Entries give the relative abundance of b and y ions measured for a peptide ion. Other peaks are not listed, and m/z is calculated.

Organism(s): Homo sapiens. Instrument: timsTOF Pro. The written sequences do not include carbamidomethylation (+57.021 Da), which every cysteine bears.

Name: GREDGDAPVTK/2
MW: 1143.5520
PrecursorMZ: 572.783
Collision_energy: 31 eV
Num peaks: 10
214.1299 835 b2
347.2289 901 y3
458.1994 598 b4
630.2478 934 b6
630.3457 557 y6
687.3672 647 y7
701.2849 459 b7
798.3376 573 b8
897.4061 712 b9
998.4537 999 b10

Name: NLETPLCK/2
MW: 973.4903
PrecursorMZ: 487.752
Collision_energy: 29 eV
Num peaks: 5
307.1435 301 y2
420.2275 274 y3
517.2803 926 y4
618.3279 999 y5
747.3705 319 y6

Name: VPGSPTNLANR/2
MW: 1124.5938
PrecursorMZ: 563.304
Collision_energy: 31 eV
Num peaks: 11
341.1819 500 b4
360.1990 958 y3
473.2831 658 y4
587.3260 594 y5
653.3253 294 b7
688.3737 594 y6
785.4265 999 y7
872.4584 629 y8
929.4799 382 y9
951.4894 382 b10
1026.5327 605 y10

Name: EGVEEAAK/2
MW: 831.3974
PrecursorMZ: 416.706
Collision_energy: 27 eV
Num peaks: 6
286.1397 861 b3
289.1870 752 y3
418.2296 596 y4
547.2722 999 y5
646.3406 348 y6
703.3621 760 y7

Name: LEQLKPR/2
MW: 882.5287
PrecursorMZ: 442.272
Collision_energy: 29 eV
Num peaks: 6
272.1717 561 y2
371.1925 449 b3
400.2667 751 y3
513.3508 999 y4
641.4093 526 y5
770.4519 319 y6

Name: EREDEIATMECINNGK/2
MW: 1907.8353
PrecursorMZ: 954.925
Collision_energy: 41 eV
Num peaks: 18
286.1510 639 b2
415.1936 654 b3
432.2201 999 y4
530.2205 736 b4
545.3042 541 y5
659.2631 173 b5
705.3348 421 y6
772.3472 729 b6
843.3843 751 b7
944.4319 886 b8
1066.4656 781 y9
1075.4724 315 b9
1137.5027 323 y10
1204.5150 195 b10
1250.5868 436 y11
1379.6294 699 y12
1591.6727 255 b13
1623.6989 473 y14

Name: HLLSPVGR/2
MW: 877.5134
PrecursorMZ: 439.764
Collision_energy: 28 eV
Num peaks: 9
251.1503 286 b2
331.2088 153 y3
428.2616 175 y4
451.2664 229 b4
515.2936 544 y5
628.3777 999 y6
647.3875 140 b6
704.4090 204 b7
741.4617 312 y7

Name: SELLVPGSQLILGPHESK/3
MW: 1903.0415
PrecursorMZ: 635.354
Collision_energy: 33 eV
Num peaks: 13
217.0819 751 b2
330.1660 999 b3
363.1874 303 y3
500.2463 497 y4
597.2991 454 y5
654.3206 472 y6
681.8724 745 y13^2
696.3926 612 b7
731.4066 593 y14^2
767.4046 509 y7
880.4887 424 y8
993.5728 442 y9
1265.6848 599 y12

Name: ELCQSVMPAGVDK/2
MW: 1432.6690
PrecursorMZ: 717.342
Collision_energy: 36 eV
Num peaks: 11
243.1339 504 b2
361.2082 666 y3
418.2296 439 y4
586.3195 681 y6
618.2552 444 b5
717.3236 399 b6
717.3600 490 y7
816.4284 278 y8
903.4604 999 y9
1031.5190 227 y10
1172.5438 363 b11